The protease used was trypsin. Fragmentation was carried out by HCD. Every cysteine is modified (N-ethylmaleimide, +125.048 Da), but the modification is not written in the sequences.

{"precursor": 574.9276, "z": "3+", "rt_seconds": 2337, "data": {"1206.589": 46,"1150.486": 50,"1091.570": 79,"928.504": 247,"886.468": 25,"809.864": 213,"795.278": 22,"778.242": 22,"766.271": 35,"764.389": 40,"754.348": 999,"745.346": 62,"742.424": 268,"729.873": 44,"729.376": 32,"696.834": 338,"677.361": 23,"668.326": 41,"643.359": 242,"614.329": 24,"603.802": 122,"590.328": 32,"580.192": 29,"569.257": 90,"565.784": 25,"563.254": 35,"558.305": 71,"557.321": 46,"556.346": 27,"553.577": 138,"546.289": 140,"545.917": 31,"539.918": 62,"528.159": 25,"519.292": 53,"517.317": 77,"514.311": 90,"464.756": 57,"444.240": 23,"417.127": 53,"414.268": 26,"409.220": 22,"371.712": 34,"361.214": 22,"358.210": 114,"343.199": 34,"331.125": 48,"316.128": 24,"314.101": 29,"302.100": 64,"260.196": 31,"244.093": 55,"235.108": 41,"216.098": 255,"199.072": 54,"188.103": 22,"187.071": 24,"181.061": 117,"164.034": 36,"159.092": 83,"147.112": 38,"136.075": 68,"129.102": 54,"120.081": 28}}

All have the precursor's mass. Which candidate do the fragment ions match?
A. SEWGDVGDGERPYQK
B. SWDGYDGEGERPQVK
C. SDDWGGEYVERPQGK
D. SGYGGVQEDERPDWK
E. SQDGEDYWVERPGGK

E (SQDGEDYWVERPGGK).

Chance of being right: 0.99
Fragment annotation:
129.102  y1-H2O
136.075  imm Y
147.112  y1
159.092  imm W
187.071  GE internal
188.103  a2
199.072  b2-NH3
216.098  b2
244.093  QD internal
302.100  DGE internal
314.101  b3-NH3
331.125  b3
358.210  y4
371.712  y7^2
417.127  DGED internal
464.756  y8^2
514.311  y5
545.917  y14^3
546.289  y9^2
569.257  precursor-NH3^3
603.802  y10^2
643.359  y6
668.326  y11^2
696.834  y12^2
742.424  y7
745.346  y13-H2O^2
754.348  y13^2
795.278  b7
809.864  y14-NH3^2
928.504  y8
1091.570  y9
1206.589  y10